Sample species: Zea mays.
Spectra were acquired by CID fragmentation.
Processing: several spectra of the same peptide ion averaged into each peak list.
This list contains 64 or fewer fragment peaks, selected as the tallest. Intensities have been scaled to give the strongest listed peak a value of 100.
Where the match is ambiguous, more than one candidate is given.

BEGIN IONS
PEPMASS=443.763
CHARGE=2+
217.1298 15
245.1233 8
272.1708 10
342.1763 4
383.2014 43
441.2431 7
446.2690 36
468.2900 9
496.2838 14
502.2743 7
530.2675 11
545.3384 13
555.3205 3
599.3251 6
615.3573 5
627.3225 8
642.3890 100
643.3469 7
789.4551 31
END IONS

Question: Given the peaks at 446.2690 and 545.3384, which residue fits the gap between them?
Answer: Difference 99.0694, in line with valine (V) (residue mass 99.0684).

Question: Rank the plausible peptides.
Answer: PFPVWIK
How sure: 99%

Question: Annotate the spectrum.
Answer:
217.13,a2
245.12,b2
342.18,b3
383.20,internal PVW
441.24,b4
446.27,y3
496.28,internal PVWI
530.27,internal FPVW
545.34,y4
599.33,a5
627.32,b5
642.39,y5
789.46,y6

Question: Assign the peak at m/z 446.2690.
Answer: Ion y3 is the peak at m/z 446.2690: the last 3 residues (WIK), charge 1+.

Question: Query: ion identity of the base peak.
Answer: m/z: 642.3890 | Ion: y5 | Description: the last 5 residues (PVWIK), charge 1+

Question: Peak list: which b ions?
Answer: b2, b3, b4 and b5.

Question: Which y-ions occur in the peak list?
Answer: y3, y4, y5 and y6.